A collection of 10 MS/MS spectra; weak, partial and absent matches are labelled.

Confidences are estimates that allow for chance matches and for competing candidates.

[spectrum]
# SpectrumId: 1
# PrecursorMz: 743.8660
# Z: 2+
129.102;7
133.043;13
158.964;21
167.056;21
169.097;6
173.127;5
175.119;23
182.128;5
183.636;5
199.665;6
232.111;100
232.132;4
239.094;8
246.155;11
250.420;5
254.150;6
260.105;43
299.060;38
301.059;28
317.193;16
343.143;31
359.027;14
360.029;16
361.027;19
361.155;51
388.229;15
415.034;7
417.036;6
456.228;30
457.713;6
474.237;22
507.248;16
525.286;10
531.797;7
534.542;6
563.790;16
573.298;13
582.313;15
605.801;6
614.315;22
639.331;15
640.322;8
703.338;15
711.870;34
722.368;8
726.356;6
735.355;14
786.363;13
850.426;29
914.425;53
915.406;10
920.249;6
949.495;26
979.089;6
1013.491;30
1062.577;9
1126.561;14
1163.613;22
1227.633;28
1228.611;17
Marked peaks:
y1 +R 175.119
y2 +A 246.155
y3 +A 317.193
y4 +A 388.229
y5 +H 525.286
y6 +N 639.331
y7 +M(ox) 786.363
y8 +Q 914.425
y8(2+) 457.713
y9 +V 1013.491
y9(2+) 507.248
y10 +L 1126.561
y10(2+) 563.790
y11 +T 1227.633
y11(2+) 614.315
b2 +C(cam)V 260.105
b3 +T 361.155
b4 +L 474.237
b5 +V 573.298
y7-CH4SO 722.368
y8-CH4SO 850.426
y9-CH4SO 949.495
y10-CH4SO 1062.577
y10-CH4SO(2+) 531.797
y11-CH4SO 1163.613
y11-CH4SO(2+) 582.313
y11-NH3(2+) 605.801
b3-H2O 343.143
b4-H2O 456.228
a1 133.043
a2 232.111
precursor-CH4SO(2+) 711.870
precursor-NH3(2+) 735.355
Best candidate: C(cam)VTLVQM(ox)NHAAAR
How sure: high, 99%
Other contenders: n/a
Calculated monoisotopic mass: 1485.7181 Da
Matched intensity: 72%
Cleavages seen: 11 of 12
Protein: Condensin-2 complex subunit G2 (NCAPG2, Q86XI2)
Observed mass: 1485.717 Da

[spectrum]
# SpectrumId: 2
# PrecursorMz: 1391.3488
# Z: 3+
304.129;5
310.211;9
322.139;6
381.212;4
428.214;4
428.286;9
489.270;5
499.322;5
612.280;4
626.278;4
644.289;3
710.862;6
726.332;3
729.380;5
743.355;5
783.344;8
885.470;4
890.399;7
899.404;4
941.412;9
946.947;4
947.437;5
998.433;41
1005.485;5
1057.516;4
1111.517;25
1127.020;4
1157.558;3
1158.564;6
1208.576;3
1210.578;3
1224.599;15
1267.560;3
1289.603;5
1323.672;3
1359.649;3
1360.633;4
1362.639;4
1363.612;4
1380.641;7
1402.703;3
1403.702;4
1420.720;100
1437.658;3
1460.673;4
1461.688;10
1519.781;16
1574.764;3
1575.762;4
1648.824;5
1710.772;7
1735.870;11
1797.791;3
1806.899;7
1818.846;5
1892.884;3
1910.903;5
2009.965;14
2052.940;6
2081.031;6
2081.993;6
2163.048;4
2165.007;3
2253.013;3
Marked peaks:
y3 +FSK 381.212
y5 +C(cam)A 612.280
y6 +N 726.332
y7 +G 783.344
y9 +GT 941.412
y10 +G 998.433
y11 +I 1111.517
y12 +I 1224.599
y13 +V 1323.672
y14 +P 1420.720
y14(2+) 710.862
y15 +V 1519.781
y16 +E 1648.824
y17 +S 1735.870
y18 +A 1806.899
y22 2163.048
b3 +SSF 322.139
b11 1267.560
b12 +L 1380.641
b13 +G 1437.658
b15 +C(cam)L 1710.772
b16 +S 1797.791
b16(2+) 899.404
b17 +L 1910.903
b18 +V 2009.965
b18(2+) 1005.485
b19 +A 2081.031
b21 +GD 2253.013
b21(2+) 1127.020
y14-H2O 1402.703
y14-NH3 1403.702
y27-NH3(2+) 1359.649
b3-H2O 304.129
b12-H2O 1362.639
b12-NH3 1363.612
b16-H2O(2+) 890.399
b17-H2O 1892.884
b17-H2O(2+) 946.947
b17-NH3(2+) 947.437
b23-NH3(2+) 1210.578
int PVI 310.211
Best candidate: SSFISTENYHTLGC(cam)LSLVAGDLASEVPVIIGGTGNC(cam)AFSK
How sure: high, 99%
Other contenders: n/a
Calculated monoisotopic mass: 4171.0242 Da
Matched intensity: 77%
Cleavages seen: 24 of 39
Protein: Kinetochore-associated protein 1 (KNTC1, P50748)
Observed mass: 4171.025 Da

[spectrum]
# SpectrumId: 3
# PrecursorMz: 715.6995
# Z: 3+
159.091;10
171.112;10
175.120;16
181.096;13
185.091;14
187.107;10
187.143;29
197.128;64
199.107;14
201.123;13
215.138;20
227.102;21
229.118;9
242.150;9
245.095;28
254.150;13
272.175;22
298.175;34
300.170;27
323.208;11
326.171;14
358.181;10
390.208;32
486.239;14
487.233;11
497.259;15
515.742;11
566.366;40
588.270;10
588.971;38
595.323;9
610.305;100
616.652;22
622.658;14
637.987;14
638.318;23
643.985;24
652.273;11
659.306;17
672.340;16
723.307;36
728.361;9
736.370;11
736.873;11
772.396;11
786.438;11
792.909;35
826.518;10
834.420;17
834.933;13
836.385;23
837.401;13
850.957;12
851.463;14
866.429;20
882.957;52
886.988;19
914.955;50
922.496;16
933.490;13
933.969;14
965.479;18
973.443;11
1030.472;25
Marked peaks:
y1 +R 175.120
y3 +SQ 390.208
y5 +M(ox)D 652.273
y6 +A 723.307
y7 +L 836.385
y8 +H 973.443
y8(2+) 487.233
y9 +G 1030.472
y9(2+) 515.742
y12(2+) +SLL 672.340
y13(2+) +Q 736.370
y14(2+) +L 792.909
y15(2+) +M(ox) 866.429
y16(2+) +P 914.955
y16(3+) 610.305
y17(2+) +T 965.479
y17(3+) 643.985
b2 +LT 215.138
y5-CH4SO 588.270
y6-CH4SO 659.306
y7-CH4SO 772.396
y15-CH4SO(2+) 834.420
y16-CH4SO(2+) 882.957
y17-CH4SO(2+) 933.490
b2-H2O 197.128
b3-H2O 298.175
a2 187.143
int PM(ox)L 358.181
int PM(ox)LQ 486.239
y13(2+) iso1 736.873
y15-CH4SO(2+) iso1 834.933
y7 iso1 837.401
Best candidate: LTTPM(ox)LQSLLGHLAM(ox)DSQR with an M+1 precursor
How sure: high, 99%
Other contenders: n/a
Calculated monoisotopic mass: 2143.0766 Da
Matched intensity: 60%
Cleavages seen: 13 of 18
Protein: Telomere length regulation protein TEL2 homolog (TELO2, Q9Y4R8)
Observed mass: 2144.077 Da (M+1 peak)

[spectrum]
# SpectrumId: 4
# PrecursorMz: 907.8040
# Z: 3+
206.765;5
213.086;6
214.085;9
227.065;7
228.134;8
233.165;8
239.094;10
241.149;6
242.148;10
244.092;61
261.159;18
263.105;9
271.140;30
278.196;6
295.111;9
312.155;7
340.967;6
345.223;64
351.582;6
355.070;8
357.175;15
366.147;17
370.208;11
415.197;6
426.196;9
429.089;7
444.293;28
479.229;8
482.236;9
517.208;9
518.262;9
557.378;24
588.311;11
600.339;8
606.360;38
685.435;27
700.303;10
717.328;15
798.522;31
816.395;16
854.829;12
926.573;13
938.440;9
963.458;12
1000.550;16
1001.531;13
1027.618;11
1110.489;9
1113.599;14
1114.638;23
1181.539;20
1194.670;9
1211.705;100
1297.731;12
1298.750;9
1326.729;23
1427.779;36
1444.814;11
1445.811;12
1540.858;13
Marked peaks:
y3 +GIR 345.223
y4 +V 444.293
y5 +L 557.378
y6 +Q 685.435
y7 +L 798.522
y8 +Q 926.573
y9 +T 1027.618
y10 +S 1114.638
y11 +P 1211.705
y11(2+) 606.360
y12 +D 1326.729
y13 +T 1427.779
y14 +L 1540.858
b2 +DQ 244.092
b3 +L 357.175
b4 +C(cam) 517.208
b6 +SL 717.328
b7 +V 816.395
b8 +F 963.458
b9 +M(ox) 1110.489
b10 +A 1181.539
y11-NH3 1194.670
b2-NH3 227.065
b6-NH3 700.303
int DP 213.086
int QL 242.148
int FM(ox) 295.111
int FM(ox)A 366.147
int QLQ 370.208
int FM(ox)AL 479.229
Best candidate: DQLC(cam)SLVFM(ox)ALTDPSTQLQLVGIR
How sure: high, 99%
Other contenders: n/a
Calculated monoisotopic mass: 2720.3877 Da
Matched intensity: 69%
Cleavages seen: 19 of 23
Protein: MMS19 nucleotide excision repair protein homolog (MMS19, Q96T76)
Observed mass: 2720.390 Da

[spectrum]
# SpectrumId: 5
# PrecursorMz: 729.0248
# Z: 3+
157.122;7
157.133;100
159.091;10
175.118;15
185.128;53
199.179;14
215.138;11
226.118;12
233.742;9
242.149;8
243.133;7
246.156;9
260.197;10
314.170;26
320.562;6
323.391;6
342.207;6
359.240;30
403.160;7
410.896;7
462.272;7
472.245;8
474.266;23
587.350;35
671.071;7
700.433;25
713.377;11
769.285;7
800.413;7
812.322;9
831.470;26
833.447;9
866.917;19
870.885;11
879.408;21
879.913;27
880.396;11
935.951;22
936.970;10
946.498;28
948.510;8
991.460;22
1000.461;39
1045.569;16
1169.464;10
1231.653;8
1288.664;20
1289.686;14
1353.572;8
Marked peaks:
y1 +R 175.118
y2 +A 246.156
y3 +I 359.240
y4 +D 474.266
y5 +I 587.350
y6 +L 700.433
y7 +M 831.470
y8 +D 946.498
y9 +V 1045.569
y10 +W 1231.653
y11 +G 1288.664
y12(2+) +H 713.377
y15(2+) +C(cam)GD 879.408
y16(2+) +I 935.951
y17(2+) +E 1000.461
b2 +AI 185.128
b3 +E 314.170
b12 1353.572
y3-NH3 342.207
y15-NH3(2+) 870.885
y17-H2O(2+) 991.460
a2 157.133
int IE-CO 215.138
int IE 243.133
int EIC(cam) 403.160
imm. W 159.091
y15(2+) iso1 879.913
y11 iso1 1289.686
Best candidate: AIEIC(cam)GDHGWVDMLIDIAR with an M+1 precursor
How sure: high, 99%
Other contenders: n/a
Calculated monoisotopic mass: 2183.0503 Da
Matched intensity: 77%
Cleavages seen: 15 of 18
Protein: Intraflagellar transport protein 122 homolog (IFT122, Q9HBG6)
Observed mass: 2184.053 Da (M+1 peak)

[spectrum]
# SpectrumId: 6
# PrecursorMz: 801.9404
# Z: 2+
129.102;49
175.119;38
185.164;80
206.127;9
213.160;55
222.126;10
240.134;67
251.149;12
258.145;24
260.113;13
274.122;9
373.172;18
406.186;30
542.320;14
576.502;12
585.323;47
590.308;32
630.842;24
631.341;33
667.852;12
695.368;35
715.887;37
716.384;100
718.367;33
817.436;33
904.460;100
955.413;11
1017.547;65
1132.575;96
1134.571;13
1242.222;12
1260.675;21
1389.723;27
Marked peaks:
y1 +R 175.119
y3 +AC(cam) 406.186
y5 +AI 590.308
y6 +Q 718.367
y7 +V 817.436
y8 +S 904.460
y9 +I 1017.547
y10 +D 1132.575
y11 +K 1260.675
y11(2+) 630.842
y12 +E 1389.723
y12(2+) 695.368
b2 +VI 213.160
b5 +EKD 585.323
a2 185.164
int EK-H2O 240.134
int EK 258.145
int EKD 373.172
y11(2+) iso1 631.341
Best candidate: VIEKDISVQAIAC(cam)R with an M+1 precursor
How sure: high, 99%
Other contenders: n/a
Calculated monoisotopic mass: 1600.8607 Da
Matched intensity: 73%
Cleavages seen: 10 of 13
Protein: C2 domain-containing protein 2 (C2CD2, Q9Y426)
Observed mass: 1601.866 Da (M+1 peak)

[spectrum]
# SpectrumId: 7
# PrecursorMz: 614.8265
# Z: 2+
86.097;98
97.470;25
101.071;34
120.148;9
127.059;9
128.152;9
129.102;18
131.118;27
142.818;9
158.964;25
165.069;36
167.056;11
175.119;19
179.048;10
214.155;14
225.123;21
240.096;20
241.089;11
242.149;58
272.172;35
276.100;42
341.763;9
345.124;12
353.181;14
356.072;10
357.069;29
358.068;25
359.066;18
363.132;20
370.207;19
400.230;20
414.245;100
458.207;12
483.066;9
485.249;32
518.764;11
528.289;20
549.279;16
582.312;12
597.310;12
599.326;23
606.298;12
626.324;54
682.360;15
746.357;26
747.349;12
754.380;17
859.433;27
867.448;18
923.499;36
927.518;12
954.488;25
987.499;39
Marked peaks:
y1 +R 175.119
y2 +P 272.172
y3 +Q 400.230
y4 +Q 528.289
y5 +A 599.326
y6 +M(ox) 746.357
y7 +L 859.433
y8 +Q 987.499
b2 +LQ 242.149
b3 +Q 370.207
y6-CH4SO 682.360
y8-CH4SO 923.499
b2-NH3 225.123
b3-NH3 353.181
a2 214.155
imm. L/I 86.097
imm. Q 101.071
y6 iso1 747.349
Best candidate: LQQLM(ox)AQQPR
How sure: high, 99%
Other contenders: n/a
Calculated monoisotopic mass: 1227.6394 Da
Matched intensity: 42%
Cleavages seen: 8 of 9
Protein: DNA repair protein XRCC3 (XRCC3, O43542)
Observed mass: 1227.638 Da

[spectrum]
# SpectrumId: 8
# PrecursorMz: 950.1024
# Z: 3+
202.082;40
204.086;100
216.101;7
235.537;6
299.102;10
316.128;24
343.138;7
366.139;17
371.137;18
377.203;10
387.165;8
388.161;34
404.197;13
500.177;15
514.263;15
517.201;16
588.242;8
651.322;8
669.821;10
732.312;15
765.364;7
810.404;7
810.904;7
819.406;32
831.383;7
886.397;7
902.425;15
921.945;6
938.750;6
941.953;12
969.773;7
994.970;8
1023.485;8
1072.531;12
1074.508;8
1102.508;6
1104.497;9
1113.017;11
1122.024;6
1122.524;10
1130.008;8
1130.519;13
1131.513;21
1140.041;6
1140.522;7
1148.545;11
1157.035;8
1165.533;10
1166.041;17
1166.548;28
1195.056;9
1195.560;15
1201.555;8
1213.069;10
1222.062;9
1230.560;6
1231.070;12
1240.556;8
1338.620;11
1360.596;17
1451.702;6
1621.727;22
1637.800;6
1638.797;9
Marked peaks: no assignments
Best candidate: no reliable match
Observed mass: 2847.285 Da

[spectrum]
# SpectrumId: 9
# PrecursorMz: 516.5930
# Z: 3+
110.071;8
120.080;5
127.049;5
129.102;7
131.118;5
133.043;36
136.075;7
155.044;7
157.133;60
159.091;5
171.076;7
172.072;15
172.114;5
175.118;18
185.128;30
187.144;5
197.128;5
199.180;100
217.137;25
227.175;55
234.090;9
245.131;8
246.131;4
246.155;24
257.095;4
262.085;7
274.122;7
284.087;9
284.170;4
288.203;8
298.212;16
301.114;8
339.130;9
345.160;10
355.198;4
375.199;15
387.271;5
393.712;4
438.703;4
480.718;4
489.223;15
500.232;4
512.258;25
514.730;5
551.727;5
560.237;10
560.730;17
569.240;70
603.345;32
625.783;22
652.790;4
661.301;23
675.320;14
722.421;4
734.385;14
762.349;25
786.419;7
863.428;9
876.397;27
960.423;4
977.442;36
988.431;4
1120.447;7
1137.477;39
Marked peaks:
y1 +R 175.118
y2 +A 246.155
y3 +E 375.199
y4 +H 512.258
y5 +Y 675.320
y6 +S 762.349
y7 +N 876.397
y7(2+) 438.703
y8 +T 977.442
y8(2+) 489.223
y9 +C(cam) 1137.477
y9(2+) 569.240
y10(2+) +I 625.783
y11(2+) +A 661.301
b2 +IL 227.175
b3 +A 298.212
b7 786.419
y8-NH3 960.423
y9-NH3 1120.447
y9-H2O(2+) 560.237
y9-NH3(2+) 560.730
y11-NH3(2+) 652.790
a2 199.180
int LA-CO 157.133
int LA 185.128
int C(cam)T-CO 234.090
int IC(cam)-CO 246.131
int C(cam)T 262.085
int IC(cam) 274.122
int AIC(cam) 345.160
imm. H 110.071
imm. C(cam) 133.043
imm. Y 136.075
Best candidate: ILAIC(cam)TNSYHEAR
How sure: high, 99%
Other contenders: n/a
Calculated monoisotopic mass: 1546.7562 Da
Matched intensity: 76%
Cleavages seen: 11 of 12
Protein: Tetratricopeptide repeat protein 12 (TTC12, Q9H892)
Observed mass: 1546.757 Da

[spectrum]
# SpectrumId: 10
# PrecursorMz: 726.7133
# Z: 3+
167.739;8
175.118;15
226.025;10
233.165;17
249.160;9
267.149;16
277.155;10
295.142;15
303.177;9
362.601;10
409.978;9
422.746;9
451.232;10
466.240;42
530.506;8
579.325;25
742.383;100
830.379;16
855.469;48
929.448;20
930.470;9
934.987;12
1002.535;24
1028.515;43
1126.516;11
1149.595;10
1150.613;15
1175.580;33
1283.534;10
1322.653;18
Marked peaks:
y1 +R 175.118
y2 +Q 303.177
y3 +Y 466.240
y4 +L 579.325
y5 +Y 742.383
y6 +I 855.469
y7 +F 1002.535
y8 +F 1149.595
b7 830.379
b8 +V 929.448
b9 +V 1028.515
b10 +F 1175.580
b11 +F 1322.653
int IY-CO 249.160
int FF-CO 267.149
int IY 277.155
int FF 295.142
y8 iso1 1150.613
Best candidate: IGC(cam)LRDDVVFFIYLYQR with an M+1 precursor
How sure: high, 99%
Other contenders: n/a
Calculated monoisotopic mass: 2176.1139 Da
Matched intensity: 79%
Cleavages seen: 10 of 16
Protein: Putative lipid scramblase CLPTM1 (CLPTM1, O96005)
Observed mass: 2177.118 Da (M+1 peak)

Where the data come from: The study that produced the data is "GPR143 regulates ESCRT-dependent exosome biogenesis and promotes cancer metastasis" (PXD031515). The specimen is from Homo sapiens. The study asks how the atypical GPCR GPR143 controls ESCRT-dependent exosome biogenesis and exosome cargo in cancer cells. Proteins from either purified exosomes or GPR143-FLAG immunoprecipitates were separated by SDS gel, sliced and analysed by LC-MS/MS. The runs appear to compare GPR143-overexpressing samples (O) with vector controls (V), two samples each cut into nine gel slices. Exosome lysates or anti-FLAG immunoprecipitates separated by SDS-PAGE, Coomassie-stained, gel slices in-gel trypsin digested; nano C18 reverse-phase 120 min gradient on Q Exactive Plus, top-15 HCD data-dependent acquisition.